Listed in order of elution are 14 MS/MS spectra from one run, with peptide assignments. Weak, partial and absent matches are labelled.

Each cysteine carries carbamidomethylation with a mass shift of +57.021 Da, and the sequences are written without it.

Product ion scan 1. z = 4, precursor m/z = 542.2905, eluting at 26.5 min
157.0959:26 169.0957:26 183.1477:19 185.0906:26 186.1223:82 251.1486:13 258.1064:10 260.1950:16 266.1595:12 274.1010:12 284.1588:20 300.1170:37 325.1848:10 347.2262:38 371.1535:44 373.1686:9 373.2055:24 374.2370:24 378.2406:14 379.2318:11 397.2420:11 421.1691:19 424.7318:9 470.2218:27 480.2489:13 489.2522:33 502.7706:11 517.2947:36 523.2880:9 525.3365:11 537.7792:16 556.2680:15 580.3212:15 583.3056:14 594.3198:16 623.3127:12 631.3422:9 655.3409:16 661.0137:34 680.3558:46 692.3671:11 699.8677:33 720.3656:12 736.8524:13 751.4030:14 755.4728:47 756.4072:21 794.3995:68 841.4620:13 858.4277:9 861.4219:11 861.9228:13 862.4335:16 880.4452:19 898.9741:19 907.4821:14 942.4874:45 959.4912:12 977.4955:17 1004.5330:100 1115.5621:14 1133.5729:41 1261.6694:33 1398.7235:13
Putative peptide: GKPSDAVLHKEPLNYE(+14.02)NIK, probability 0.90
Modified residues: methylation on E16 | Monoisotopic mass: 2165.1481 Da | Mass error: -7.0 ppm | Order not fixed by the main ion series: G1-K2, I18-K19
Annotated peaks:
m/z 260.1950: y2
m/z 374.2370: y3
m/z 517.2947: y4
m/z 680.3558: y5
m/z 794.3995: y6
m/z 907.4821: y7
m/z 1004.5330: y8
m/z 502.7706: y8(2+)
m/z 1133.5729: y9
m/z 1261.6694: y10
m/z 631.3422: y10(2+)
m/z 1398.7235: y11
m/z 699.8677: y11(2+)
m/z 756.4072: y12(2+)
m/z 841.4620: y14(2+)
m/z 898.9741: y15(2+)
m/z 942.4874: y16(2+)
m/z 661.0137: y17(3+)
m/z 186.1223: b2
m/z 556.2680: b6
m/z 655.3409: b7
m/z 1115.5621: y9-H2O
m/z 169.0957: b2-NH3
m/z 157.0959: internal PS-CO
m/z 185.0906: internal PS
m/z 251.1486: internal LH
m/z 258.1064: internal E(+14.02)N
m/z 266.1595: internal HK
m/z 274.1010: internal SDA
m/z 300.1170: internal PSD
m/z 325.1848: internal PLN
m/z 371.1535: internal PSDA
m/z 373.1686: internal SDAV
m/z 421.1691: internal NYE(+14.02)
m/z 470.2218: internal PSDAV
m/z 583.3056: internal PSDAVL

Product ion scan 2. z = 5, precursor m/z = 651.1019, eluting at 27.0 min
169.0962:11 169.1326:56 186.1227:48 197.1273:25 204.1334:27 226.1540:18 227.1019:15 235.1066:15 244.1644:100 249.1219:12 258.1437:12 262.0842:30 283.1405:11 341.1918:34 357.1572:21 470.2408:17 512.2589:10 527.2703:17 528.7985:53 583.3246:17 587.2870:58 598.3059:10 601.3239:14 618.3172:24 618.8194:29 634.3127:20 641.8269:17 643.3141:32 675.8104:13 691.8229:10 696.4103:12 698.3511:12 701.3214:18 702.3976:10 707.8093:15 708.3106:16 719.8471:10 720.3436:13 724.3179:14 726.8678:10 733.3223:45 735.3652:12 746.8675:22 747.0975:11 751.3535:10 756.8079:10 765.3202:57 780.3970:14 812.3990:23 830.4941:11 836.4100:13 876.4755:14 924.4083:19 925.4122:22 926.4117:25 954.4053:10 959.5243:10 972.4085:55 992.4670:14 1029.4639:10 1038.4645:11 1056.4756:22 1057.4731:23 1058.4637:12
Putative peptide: GKPVCILLHTEM(+15.99)GNGVDFMM(+31.99)HTHAWHGK, probability 0.20; GKPVCILLHTEM(+15.99)GNGVDFM(+31.99)MHTHAWHGK, probability 0.20
Localization is not certain.
Annotated peaks for the leading candidate:
m/z 204.1334: y2
m/z 341.1918: y3
m/z 527.2703: y4
m/z 598.3059: y5
m/z 735.3652: y6
m/z 836.4100: y7
m/z 707.8093: y11(2+)
m/z 765.3202: y12(2+)
m/z 186.1227: b2
m/z 698.3511: b12(2+)
m/z 726.8678: b13(2+)
m/z 812.3990: b15(2+)
m/z 756.8079: y12-NH3(2+)
m/z 169.0962: b2-NH3
m/z 357.1572: internal PVC
m/z 470.2408: internal PVCI
m/z 583.3246: internal PVCIL
m/z 696.4103: internal PVCILL
m/z 708.3106: y11(2+)+i

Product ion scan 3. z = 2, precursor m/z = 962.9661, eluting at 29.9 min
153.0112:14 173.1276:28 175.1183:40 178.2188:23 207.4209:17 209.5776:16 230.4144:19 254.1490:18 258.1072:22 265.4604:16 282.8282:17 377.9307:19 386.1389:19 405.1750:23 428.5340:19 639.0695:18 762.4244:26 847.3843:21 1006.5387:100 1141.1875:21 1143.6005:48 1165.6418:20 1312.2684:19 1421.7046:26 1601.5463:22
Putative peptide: AGEFVYDHPFLW(+15.99)GSKR, probability 0.35
Annotated peaks:
m/z 175.1183: y1
m/z 762.4244: y6
m/z 1006.5387: y8
m/z 1143.6005: y9
m/z 258.1072: b3
m/z 405.1750: b4

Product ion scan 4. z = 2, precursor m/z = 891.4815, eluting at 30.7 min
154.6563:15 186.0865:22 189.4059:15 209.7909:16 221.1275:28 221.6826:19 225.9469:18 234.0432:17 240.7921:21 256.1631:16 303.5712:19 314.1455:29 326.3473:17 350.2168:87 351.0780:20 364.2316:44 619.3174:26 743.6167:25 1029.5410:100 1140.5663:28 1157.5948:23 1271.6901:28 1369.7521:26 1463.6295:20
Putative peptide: NAAGVVIQPNAKPGDFR(+28.03), probability 0.40
Annotated peaks:
m/z 350.2168: y2
m/z 619.3174: y5
m/z 1029.5410: y9
m/z 1157.5948: y10
m/z 1369.7521: y12
m/z 186.0865: b2
m/z 314.1455: b4
m/z 1140.5663: y10-NH3
m/z 256.1631: internal GVV

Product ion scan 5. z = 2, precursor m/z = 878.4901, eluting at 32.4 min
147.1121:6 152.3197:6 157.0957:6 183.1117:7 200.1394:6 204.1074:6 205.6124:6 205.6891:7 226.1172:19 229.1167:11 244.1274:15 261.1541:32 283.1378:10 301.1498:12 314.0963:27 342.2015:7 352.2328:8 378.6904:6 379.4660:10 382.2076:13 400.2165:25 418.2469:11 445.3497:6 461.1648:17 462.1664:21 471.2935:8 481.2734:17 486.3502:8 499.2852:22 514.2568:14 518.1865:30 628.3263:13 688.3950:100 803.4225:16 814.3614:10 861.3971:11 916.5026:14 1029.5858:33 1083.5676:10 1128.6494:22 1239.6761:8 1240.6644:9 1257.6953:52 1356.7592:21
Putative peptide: VGDKVEVLIDIR(+28.03)EDK, probability 0.85
Modified residues: dimethylation on R12 | Monoisotopic mass: 1754.9778 Da | Mass error: -6.9 ppm | Order not fixed by the main ion series: V1-G2, D3-K4, I11-D14
Annotated peaks:
m/z 147.1121: y1
m/z 688.3950: y5
m/z 803.4225: y6
m/z 916.5026: y7
m/z 1029.5858: y8
m/z 1128.6494: y9
m/z 1257.6953: y10
m/z 1356.7592: y11
m/z 157.0957: b2
m/z 400.2165: b4
m/z 499.2852: b5
m/z 628.3263: b6
m/z 1239.6761: y10-H2O
m/z 1240.6644: y10-NH3
m/z 382.2076: b4-H2O
m/z 481.2734: b5-H2O
m/z 244.1274: a3
m/z 229.1167: internal VE
m/z 301.1498: internal GDK
m/z 342.2015: internal EVL

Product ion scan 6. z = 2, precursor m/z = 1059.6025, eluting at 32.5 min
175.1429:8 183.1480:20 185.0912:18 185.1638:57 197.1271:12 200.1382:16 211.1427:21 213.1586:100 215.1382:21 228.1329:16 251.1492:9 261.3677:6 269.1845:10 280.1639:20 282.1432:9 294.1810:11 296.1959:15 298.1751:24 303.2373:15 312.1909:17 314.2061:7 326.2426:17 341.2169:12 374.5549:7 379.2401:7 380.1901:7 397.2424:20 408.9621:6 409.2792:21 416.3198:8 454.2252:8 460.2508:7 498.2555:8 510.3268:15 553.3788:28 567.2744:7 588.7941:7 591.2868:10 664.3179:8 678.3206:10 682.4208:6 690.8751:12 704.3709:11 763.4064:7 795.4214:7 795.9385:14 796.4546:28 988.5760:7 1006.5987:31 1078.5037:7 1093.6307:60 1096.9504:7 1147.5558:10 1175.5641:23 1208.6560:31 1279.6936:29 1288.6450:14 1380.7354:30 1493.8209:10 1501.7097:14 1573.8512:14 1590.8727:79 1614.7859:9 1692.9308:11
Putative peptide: IVLTTPLTADSPINEHLK(+28.03)K, probability 0.55; IVLTTPLTADSPINEHLKK(+28.03), probability 0.30
Localization is not certain.
Annotated peaks for the leading candidate:
m/z 303.2373: y2
m/z 416.3198: y3
m/z 553.3788: y4
m/z 682.4208: y5
m/z 1006.5987: y8
m/z 1093.6307: y9
m/z 1208.6560: y10
m/z 1279.6936: y11
m/z 1380.7354: y12
m/z 690.8751: y12(2+)
m/z 1493.8209: y13
m/z 1590.8727: y14
m/z 795.9385: y14(2+)
m/z 213.1586: b2
m/z 326.2426: b3
m/z 1573.8512: y14-NH3
m/z 409.2792: b4-H2O
m/z 510.3268: b5-H2O
m/z 185.1638: a2
m/z 183.1480: internal PL-CO
m/z 185.0912: internal SP
m/z 197.1271: internal LT-H2O
m/z 200.1382: internal IN-CO
m/z 211.1427: internal PL
m/z 215.1382: internal LT
m/z 228.1329: internal IN
m/z 251.1492: internal HL
m/z 280.1639: internal SPI-H2O
m/z 294.1810: internal TPL-H2O
m/z 296.1959: internal VLT-H2O
m/z 298.1751: internal SPI
m/z 312.1909: internal TPL
m/z 314.2061: internal VLT
m/z 380.1901: internal EHL
m/z 454.2252: internal PINE
m/z 498.2555: internal PLTAD
m/z 591.2868: internal PINEH
m/z 704.3709: internal PINEHL

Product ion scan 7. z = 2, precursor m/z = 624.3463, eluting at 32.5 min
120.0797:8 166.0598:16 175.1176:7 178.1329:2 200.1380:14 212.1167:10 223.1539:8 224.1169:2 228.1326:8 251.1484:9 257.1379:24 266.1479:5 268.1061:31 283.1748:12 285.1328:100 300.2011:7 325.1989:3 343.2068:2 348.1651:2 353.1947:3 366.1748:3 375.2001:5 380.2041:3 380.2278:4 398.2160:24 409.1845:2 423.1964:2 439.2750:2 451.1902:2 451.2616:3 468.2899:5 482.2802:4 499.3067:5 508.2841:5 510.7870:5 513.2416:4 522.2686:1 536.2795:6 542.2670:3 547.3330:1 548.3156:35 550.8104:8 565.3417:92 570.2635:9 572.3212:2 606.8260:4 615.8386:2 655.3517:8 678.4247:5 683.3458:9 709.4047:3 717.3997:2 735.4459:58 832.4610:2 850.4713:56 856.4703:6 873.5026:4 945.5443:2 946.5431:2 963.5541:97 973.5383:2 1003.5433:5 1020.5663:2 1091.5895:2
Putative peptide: FHLDGIPPAPR(+28.03), probability 0.50
Annotated peaks:
m/z 300.2011: y2
m/z 468.2899: y4
m/z 565.3417: y5
m/z 283.1748: y5(2+)
m/z 678.4247: y6
m/z 735.4459: y7
m/z 850.4713: y8
m/z 963.5541: y9
m/z 482.2802: y9(2+)
m/z 550.8104: y10(2+)
m/z 285.1328: b2
m/z 398.2160: b3
m/z 513.2416: b4
m/z 570.2635: b5
m/z 683.3458: b6
m/z 451.2616: y4-NH3
m/z 548.3156: y5-NH3
m/z 832.4610: y8-H2O
m/z 945.5443: y9-H2O
m/z 380.2041: b3-H2O
m/z 257.1379: a2
m/z 542.2670: a5
m/z 655.3517: a6
m/z 223.1539: internal HL-CO
m/z 251.1484: internal HL
m/z 266.1479: internal PPA
m/z 366.1748: internal HLD
m/z 423.1964: internal HLDG
m/z 120.0797: F immonium

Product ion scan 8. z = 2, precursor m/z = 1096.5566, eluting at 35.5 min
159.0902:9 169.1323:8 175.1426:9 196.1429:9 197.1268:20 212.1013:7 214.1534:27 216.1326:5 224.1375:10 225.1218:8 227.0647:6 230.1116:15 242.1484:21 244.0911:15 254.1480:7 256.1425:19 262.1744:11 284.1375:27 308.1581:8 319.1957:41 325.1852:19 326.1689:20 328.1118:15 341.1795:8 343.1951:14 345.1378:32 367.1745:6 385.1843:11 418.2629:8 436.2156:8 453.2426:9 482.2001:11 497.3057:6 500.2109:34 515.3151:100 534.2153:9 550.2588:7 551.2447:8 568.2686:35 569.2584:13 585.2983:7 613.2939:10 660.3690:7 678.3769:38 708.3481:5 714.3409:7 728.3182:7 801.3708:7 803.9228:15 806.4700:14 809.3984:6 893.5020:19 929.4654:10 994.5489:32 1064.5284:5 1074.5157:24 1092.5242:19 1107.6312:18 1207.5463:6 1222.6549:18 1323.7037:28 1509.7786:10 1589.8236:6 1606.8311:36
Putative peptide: no reliable match

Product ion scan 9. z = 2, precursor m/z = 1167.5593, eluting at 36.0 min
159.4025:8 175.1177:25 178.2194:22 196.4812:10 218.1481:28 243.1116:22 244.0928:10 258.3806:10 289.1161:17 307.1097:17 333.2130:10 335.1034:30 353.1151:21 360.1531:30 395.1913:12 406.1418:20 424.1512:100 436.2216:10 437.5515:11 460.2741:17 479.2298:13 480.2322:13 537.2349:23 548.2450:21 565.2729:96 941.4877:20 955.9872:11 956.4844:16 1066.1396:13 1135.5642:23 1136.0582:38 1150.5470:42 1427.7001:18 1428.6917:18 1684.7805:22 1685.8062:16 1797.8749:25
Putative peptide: (+42.01)-M(+15.99)YALLEQSNERPPSAEEIAK, probability 0.35
Annotated peaks:
m/z 218.1481: y2
m/z 460.2741: y4
m/z 941.4877: y9
m/z 1427.7001: y13
m/z 1797.8749: y16
m/z 955.9872: y17(2+)
m/z 353.1151: b2
m/z 424.1512: b3
m/z 537.2349: b4
m/z 289.1161: b2-CH4SO
m/z 335.1034: b2-H2O
m/z 360.1531: b3-CH4SO
m/z 406.1418: b3-H2O
m/z 1135.5642: parent-CH4SO(2+)
m/z 956.4844: y17(2+)+i
m/z 1136.0582: parent-CH4SO(2+)+i
m/z 1428.6917: y13+i

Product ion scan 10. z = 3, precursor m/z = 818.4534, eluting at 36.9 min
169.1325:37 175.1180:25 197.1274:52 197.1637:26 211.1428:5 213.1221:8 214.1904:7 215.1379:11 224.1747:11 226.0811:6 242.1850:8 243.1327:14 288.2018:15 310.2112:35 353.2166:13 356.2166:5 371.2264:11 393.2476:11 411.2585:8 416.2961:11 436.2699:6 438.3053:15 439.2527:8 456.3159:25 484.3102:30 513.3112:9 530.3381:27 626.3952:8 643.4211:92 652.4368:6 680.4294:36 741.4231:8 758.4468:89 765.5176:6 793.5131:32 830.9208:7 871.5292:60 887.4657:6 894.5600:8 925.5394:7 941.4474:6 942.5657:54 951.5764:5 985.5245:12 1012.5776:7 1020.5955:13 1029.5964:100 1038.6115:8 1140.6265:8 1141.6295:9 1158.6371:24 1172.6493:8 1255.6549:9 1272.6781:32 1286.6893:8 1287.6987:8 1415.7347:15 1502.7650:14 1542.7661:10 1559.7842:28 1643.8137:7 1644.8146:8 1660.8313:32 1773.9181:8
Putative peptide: KIELPVITGSE(+14.02)NESAIDINKLR, probability 0.90
Modified residues: methylation on E11 | Monoisotopic mass: 2452.3537 Da | Mass error: -6.2 ppm | Order not fixed by the main ion series: K1-I2, P5-V6
Annotated peaks:
m/z 175.1180: y1
m/z 288.2018: y2
m/z 416.2961: y3
m/z 530.3381: y4
m/z 643.4211: y5
m/z 758.4468: y6
m/z 871.5292: y7
m/z 436.2699: y7(2+)
m/z 942.5657: y8
m/z 1029.5964: y9
m/z 1158.6371: y10
m/z 1272.6781: y11
m/z 1415.7347: y12
m/z 1502.7650: y13
m/z 1559.7842: y14
m/z 1660.8313: y15
m/z 830.9208: y15(2+)
m/z 1773.9181: y16
m/z 887.4657: y16(2+)
m/z 985.5245: y18(2+)
m/z 242.1850: b2
m/z 371.2264: b3
m/z 484.3102: b4
m/z 680.4294: b6
m/z 793.5131: b7
m/z 894.5600: b8
m/z 951.5764: b9
m/z 1038.6115: b10
m/z 513.3112: y4-NH3
m/z 626.3952: y5-NH3
m/z 741.4231: y6-NH3
m/z 925.5394: y8-NH3
m/z 1012.5776: y9-NH3
m/z 1140.6265: y10-H2O
m/z 1255.6549: y11-NH3
m/z 1542.7661: y14-NH3
m/z 1643.8137: y15-NH3
m/z 224.1747: b2-H2O
m/z 353.2166: b3-H2O
m/z 1020.5955: b10-H2O
m/z 214.1904: a2
m/z 456.3159: a4
m/z 652.4368: a6
m/z 765.5176: a7
m/z 169.1325: internal PV-CO
m/z 197.1274: internal PV
m/z 211.1428: internal LP
m/z 215.1379: internal IT
m/z 243.1327: internal IE
m/z 310.2112: internal LPV
m/z 356.2166: internal IEL
m/z 411.2585: internal PVIT
m/z 439.2527: internal ELPV
m/z 1141.6295: y10-H2O+i
m/z 1644.8146: y15-NH3+i

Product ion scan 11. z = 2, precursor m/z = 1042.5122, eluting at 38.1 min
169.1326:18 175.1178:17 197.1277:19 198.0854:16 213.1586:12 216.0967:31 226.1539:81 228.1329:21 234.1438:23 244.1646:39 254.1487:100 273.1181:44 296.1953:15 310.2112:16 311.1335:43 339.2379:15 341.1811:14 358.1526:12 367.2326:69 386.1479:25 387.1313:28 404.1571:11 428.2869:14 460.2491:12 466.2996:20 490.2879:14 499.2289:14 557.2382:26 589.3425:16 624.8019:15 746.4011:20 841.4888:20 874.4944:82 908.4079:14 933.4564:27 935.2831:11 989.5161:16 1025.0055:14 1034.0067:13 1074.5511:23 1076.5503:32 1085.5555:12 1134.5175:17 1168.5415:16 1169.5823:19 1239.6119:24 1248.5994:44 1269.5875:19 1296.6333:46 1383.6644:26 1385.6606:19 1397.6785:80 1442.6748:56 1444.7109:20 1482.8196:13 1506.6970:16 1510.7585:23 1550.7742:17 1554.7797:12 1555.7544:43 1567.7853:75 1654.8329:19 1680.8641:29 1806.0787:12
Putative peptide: QSGMLGLTGYSDLRDIE(+14.02)SK, probability 0.85
Modified residues: methylation on E17 | Monoisotopic mass: 2083.0256 Da | Mass error: -7.5 ppm | Order not fixed by the main ion series: Q1-S2, L13-D15, I16-E17, S18-K19
Annotated peaks:
m/z 234.1438: y2
m/z 490.2879: y4
m/z 874.4944: y7
m/z 989.5161: y8
m/z 1076.5503: y9
m/z 1239.6119: y10
m/z 1296.6333: y11
m/z 1397.6785: y12
m/z 1510.7585: y13
m/z 1567.7853: y14
m/z 1680.8641: y15
m/z 216.0967: b2
m/z 273.1181: b3
m/z 404.1571: b4
m/z 1550.7742: y14-NH3
m/z 198.0854: b2-H2O
m/z 386.1479: b4-H2O
m/z 387.1313: b4-NH3
m/z 499.2289: b5-H2O
m/z 557.2382: b6-NH3
m/z 1034.0067: parent-NH3(2+)

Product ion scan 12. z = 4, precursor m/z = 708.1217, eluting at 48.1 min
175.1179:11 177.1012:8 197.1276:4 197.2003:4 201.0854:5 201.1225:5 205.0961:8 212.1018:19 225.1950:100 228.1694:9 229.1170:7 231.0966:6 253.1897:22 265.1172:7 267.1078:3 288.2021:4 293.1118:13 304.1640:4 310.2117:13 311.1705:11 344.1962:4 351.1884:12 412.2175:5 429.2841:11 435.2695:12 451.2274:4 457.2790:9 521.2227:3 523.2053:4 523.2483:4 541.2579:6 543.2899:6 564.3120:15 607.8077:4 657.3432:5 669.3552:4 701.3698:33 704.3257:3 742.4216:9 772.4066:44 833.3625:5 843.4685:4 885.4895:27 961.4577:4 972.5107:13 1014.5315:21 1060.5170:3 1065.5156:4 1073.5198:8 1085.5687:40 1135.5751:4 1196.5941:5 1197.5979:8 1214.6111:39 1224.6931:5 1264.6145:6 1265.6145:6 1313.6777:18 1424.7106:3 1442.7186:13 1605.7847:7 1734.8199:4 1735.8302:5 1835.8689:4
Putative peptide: (+26.02)-LLGFVKPNVTEYEVEAELAHEFIR, probability 0.85
Modified residues: an acetaldehyde adduct on the N-terminus | Monoisotopic mass: 2828.4749 Da | Mass error: -6.1 ppm | Order not fixed by the main ion series: L1-L2, V5-K6, P7-V9
Annotated peaks:
m/z 175.1179: y1
m/z 288.2021: y2
m/z 435.2695: y3
m/z 564.3120: y4
m/z 701.3698: y5
m/z 351.1884: y5(2+)
m/z 772.4066: y6
m/z 885.4895: y7
m/z 1014.5315: y8
m/z 1085.5687: y9
m/z 543.2899: y9(2+)
m/z 1214.6111: y10
m/z 607.8077: y10(2+)
m/z 1313.6777: y11
m/z 657.3432: y11(2+)
m/z 1442.7186: y12
m/z 1605.7847: y13
m/z 1734.8199: y14
m/z 1835.8689: y15
m/z 1073.5198: y18(2+)
m/z 253.1897: b2
m/z 310.2117: b3
m/z 457.2790: b4
m/z 1224.6931: b11
m/z 1196.5941: y10-H2O
m/z 1424.7106: y12-H2O
m/z 225.1950: a2
m/z 429.2841: a4
m/z 177.1012: internal GF-CO
m/z 201.0854: internal EA
m/z 201.1225: internal VT
m/z 205.0961: internal GF
m/z 212.1018: internal PN
m/z 228.1694: internal VK
m/z 229.1170: internal EV
m/z 231.0966: internal TE
m/z 265.1172: internal EY-CO
m/z 267.1078: internal HE
m/z 293.1118: internal EY
m/z 304.1640: internal GFV
m/z 311.1705: internal PNV
m/z 412.2175: internal PNVT
m/z 451.2274: internal ELAH
m/z 521.2227: internal EYEV
m/z 541.2579: internal PNVTE
m/z 704.3257: internal PNVTEY
m/z 1197.5979: y10-H2O+i
m/z 1735.8302: y14+i

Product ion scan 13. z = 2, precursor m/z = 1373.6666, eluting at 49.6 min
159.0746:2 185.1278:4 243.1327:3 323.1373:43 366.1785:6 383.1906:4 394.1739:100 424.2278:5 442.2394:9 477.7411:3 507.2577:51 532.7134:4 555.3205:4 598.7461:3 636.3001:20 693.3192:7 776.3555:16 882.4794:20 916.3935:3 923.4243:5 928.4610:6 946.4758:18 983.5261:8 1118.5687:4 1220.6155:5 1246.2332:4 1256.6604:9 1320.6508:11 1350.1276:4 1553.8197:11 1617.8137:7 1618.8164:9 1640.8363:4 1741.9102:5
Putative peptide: (+27.99)-FFALEGTFTSPTVTTATPFM(+15.99)IHTGK, probability 0.35
Annotated peaks:
m/z 442.2394: y4
m/z 555.3205: y5
m/z 946.4758: y8
m/z 1118.5687: y10
m/z 1320.6508: y12
m/z 1617.8137: y15
m/z 323.1373: b2
m/z 394.1739: b3
m/z 507.2577: b4
m/z 636.3001: b5
m/z 693.3192: b6
m/z 424.2278: y4-H2O
m/z 882.4794: y8-CH4SO
m/z 928.4610: y8-H2O
m/z 983.5261: y9-CH4SO
m/z 1256.6604: y12-CH4SO
m/z 1553.8197: y15-CH4SO
m/z 1741.9102: y17-CH4SO
m/z 776.3555: b7-H2O
m/z 923.4243: b8-H2O
m/z 366.1785: a3
m/z 159.0746: internal GT
m/z 185.1278: internal AL
m/z 243.1327: internal LE
m/z 1618.8164: y15+i

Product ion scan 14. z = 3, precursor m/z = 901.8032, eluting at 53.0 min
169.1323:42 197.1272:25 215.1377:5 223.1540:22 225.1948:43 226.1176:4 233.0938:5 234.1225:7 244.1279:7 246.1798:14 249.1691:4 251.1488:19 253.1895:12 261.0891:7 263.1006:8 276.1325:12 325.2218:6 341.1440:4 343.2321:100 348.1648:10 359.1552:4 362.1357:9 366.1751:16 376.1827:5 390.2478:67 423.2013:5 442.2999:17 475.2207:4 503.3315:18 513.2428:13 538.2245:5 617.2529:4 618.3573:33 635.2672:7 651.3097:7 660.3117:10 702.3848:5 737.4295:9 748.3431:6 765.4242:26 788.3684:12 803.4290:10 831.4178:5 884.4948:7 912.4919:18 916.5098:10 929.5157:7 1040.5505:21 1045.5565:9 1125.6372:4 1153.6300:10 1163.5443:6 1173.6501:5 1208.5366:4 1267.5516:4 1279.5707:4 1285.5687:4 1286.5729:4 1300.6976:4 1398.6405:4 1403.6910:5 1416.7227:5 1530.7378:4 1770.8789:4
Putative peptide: (+26.02)-ILHIDFFQLFDDKEITMEVPVK, probability 0.90
Modified residues: an acetaldehyde adduct on the N-terminus | Monoisotopic mass: 2702.4030 Da | Mass error: -5.6 ppm | Order not fixed by the main ion series: I1-L2, M17-E18, V21-K22
Annotated peaks:
m/z 246.1798: y2
m/z 343.2321: y3
m/z 442.2999: y4
m/z 702.3848: y6
m/z 803.4290: y7
m/z 916.5098: y8
m/z 1045.5565: y9
m/z 1173.6501: y10
m/z 1403.6910: y12
m/z 253.1895: b2
m/z 390.2478: b3
m/z 503.3315: b4
m/z 618.3573: b5
m/z 765.4242: b6
m/z 912.4919: b7
m/z 1040.5505: b8
m/z 1153.6300: b9
m/z 1300.6976: b10
m/z 325.2218: y3-H2O
m/z 1770.8789: b14-NH3
m/z 225.1948: a2
m/z 737.4295: a6
m/z 884.4948: a7
m/z 1125.6372: a9
m/z 169.1323: internal VP-CO
m/z 197.1272: internal VP
m/z 215.1377: internal IT
m/z 223.1540: internal LH-CO
m/z 233.0938: internal TM
m/z 244.1279: internal DK
m/z 251.1488: internal LH
m/z 261.0891: internal ME
m/z 263.1006: internal DF
m/z 276.1325: internal FQ
m/z 359.1552: internal DDK
m/z 362.1357: internal TME
m/z 366.1751: internal HID
m/z 376.1827: internal IDF
m/z 423.2013: internal FFQ
m/z 475.2207: internal EITM
m/z 513.2428: internal HIDF
m/z 538.2245: internal DFFQ

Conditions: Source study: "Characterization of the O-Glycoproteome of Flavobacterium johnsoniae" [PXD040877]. The sample derives from Flavobacterium johnsoniae UW101. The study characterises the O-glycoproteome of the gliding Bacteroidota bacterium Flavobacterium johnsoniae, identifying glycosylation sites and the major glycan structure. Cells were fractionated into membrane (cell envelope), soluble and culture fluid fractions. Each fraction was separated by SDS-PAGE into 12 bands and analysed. Recorded for this sample: strain: UW101; material: soluble fraction; extract: SDS-PAGE gel bands, trypsin digest. The proteins had been digested by trypsin. The spectra were recorded on Orbitrap Fusion Lumos.